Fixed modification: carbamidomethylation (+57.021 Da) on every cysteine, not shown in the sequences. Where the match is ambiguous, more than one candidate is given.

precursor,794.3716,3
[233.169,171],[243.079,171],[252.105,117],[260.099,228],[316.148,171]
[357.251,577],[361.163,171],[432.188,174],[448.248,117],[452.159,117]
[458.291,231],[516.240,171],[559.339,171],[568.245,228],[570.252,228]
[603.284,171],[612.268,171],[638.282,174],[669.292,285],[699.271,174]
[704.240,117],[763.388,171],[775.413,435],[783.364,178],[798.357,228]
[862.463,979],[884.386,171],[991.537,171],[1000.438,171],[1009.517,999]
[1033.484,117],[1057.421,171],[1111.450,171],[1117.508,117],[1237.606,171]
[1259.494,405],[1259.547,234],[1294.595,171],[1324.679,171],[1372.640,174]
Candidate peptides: {"MQEAMTHEVSDIFSDTTTPIK": "probable"}
Matched intensity: 49% | Bonds covered: 9 of 20 | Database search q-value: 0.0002 | Measured neutral mass: 2380.093 Da
Peak assignments: y9 at 1009.517; y8 at 862.463; y3 at 357.251; y7 at 775.413; b11 at 1259.494; y4 at 458.291; b2-NH3 at 243.079; internal EVS at 316.148; y5 at 559.339; b9 at 1057.421; y11 at 1237.606; y12 at 1324.679

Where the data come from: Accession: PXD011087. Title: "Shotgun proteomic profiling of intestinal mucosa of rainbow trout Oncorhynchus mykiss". Material from Oncorhynchus mykiss was analysed. The sample: material: posterior intestinal mucosa; treatment: Yersinia ruckeri biotype 2 (A7959-11) bath exposure; time: 3 days post exposure; extract: FASP tryptic digest. The proteins underwent trypsin digestion. Run on TripleTOF 5600.